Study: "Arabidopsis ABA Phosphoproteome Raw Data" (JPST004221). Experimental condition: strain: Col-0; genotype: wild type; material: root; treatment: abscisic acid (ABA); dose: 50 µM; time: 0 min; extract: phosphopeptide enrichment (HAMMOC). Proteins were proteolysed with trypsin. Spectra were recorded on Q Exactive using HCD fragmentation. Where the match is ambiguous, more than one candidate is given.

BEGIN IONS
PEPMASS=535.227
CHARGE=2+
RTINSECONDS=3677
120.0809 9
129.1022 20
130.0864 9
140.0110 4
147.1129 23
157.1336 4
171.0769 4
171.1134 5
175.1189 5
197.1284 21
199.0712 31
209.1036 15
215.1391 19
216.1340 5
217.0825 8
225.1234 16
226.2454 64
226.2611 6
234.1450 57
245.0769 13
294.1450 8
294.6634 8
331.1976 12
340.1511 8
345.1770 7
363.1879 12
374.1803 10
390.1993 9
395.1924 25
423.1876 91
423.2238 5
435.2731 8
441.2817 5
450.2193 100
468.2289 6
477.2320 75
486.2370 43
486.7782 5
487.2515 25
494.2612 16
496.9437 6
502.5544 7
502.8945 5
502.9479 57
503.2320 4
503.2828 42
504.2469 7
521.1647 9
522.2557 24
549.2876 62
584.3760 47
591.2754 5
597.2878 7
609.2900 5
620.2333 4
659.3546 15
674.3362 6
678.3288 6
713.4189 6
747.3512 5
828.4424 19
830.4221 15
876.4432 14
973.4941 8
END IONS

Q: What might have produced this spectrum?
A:
1. (pyro)-QLS(ph)EVSESK | 99%

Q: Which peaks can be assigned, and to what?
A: 450.2193 y_4, 423.1876 b_4-H3PO4, 549.2876 y_5, 234.1450 y_2, 486.2370 precursor-H3PO4++, 199.0712 int SE-H2O, 522.2557 b_5-H3PO4, 147.1129 y_1, 197.1284 a_2, 129.1022 y_1-H2O, 225.1234 b_2, 363.1879 y_3, 374.1803 y_7-H3PO4++, 521.1647 b_4, 130.0864 y_1-NH3, 294.1450 b_3-H3PO4, 217.0825 int SE, 345.1770 y_3-H2O, 678.3288 y_6, 747.3512 y_7-H3PO4, 609.2900 b_6-H3PO4, 216.1340 y_2-H2O, 620.2333 b_5